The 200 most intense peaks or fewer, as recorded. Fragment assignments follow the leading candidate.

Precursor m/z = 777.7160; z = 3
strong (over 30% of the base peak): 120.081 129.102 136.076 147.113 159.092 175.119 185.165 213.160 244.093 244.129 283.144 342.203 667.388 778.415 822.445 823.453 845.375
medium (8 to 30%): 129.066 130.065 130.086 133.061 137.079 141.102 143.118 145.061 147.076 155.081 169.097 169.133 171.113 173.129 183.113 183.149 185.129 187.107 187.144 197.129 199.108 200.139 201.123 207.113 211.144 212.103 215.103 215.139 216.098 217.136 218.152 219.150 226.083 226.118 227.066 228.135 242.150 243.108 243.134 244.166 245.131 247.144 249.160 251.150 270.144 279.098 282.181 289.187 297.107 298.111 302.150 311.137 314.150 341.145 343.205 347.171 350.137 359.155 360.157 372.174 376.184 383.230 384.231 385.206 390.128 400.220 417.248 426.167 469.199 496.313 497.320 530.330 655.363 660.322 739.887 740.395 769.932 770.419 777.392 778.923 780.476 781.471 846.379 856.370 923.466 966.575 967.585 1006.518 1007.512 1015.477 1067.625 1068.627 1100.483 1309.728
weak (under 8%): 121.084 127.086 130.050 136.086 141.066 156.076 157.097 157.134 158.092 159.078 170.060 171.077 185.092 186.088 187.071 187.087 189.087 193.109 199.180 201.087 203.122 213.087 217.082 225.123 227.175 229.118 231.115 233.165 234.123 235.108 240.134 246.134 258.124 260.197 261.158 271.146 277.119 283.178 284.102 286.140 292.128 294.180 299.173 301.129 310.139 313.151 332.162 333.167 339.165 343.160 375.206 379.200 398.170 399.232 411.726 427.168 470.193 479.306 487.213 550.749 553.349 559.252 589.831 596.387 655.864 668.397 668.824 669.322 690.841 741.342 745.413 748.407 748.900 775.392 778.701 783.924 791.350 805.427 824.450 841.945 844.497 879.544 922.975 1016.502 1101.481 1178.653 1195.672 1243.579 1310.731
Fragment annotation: 129.102 [y1-H2O], 130.086 [y1-NH3], 136.076 [imm(Y)], 137.079 [imm(Y) 13C], 145.061 [b2], 147.113 [y1], 159.092 [imm(W)], 200.139 [y2-H2O], 201.123 [y2-NH3], 218.152 [y2], 226.118 [b3-H2O], 244.129 [b3], 245.131 [b3 13C], 289.187 [y3], 341.145 [b4-H2O], 343.160 [internal-VDQ], 350.137 [internal-YDA], 359.155 [b4], 360.157 [b4 13C], 400.220 [y4-NH3], 417.248 [y4], 469.199 [b5-H2O], 470.193 [b5-NH3], 487.213 [b5], 530.330 [y5], 589.831 [y11-NH3^2+], 655.363 [y12^2+], 655.864 [y12^2+ 13C], 667.388 [y6], 668.397 [y6 13C], 739.887 [y13-NH3^2+], 748.407 [y13^2+], 780.476 [y7], 783.924 [y14^2+], 879.544 [y8], 922.975 [y16^2+], 966.575 [y9], 967.585 [y9 13C], 1067.625 [y10], 1068.627 [y10 13C], 1178.653 [y11-NH3], 1195.672 [y11], 1309.728 [y12], 1310.731 [y12 13C]
Proposed peptides:
1. SGVDQYDAWNQTSVIHLQAAK | very strong, 99%
Intensity explained: 31%; Source protein: Peroxisomal acyl-coenzyme A oxidase 2 (Acox2, Q9QXD1); Residues: 524-544

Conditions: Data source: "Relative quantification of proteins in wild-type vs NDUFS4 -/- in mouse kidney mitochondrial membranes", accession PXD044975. This sample is of Mus musculus origin. Sample conditions: material: kidney mitochondrial membranes; genotype: wild type; health: healthy; time: age 4-5 weeks. Protein cleavage by trypsin. Acquisition details: instrument Q Exactive HF, fragmentation HCD.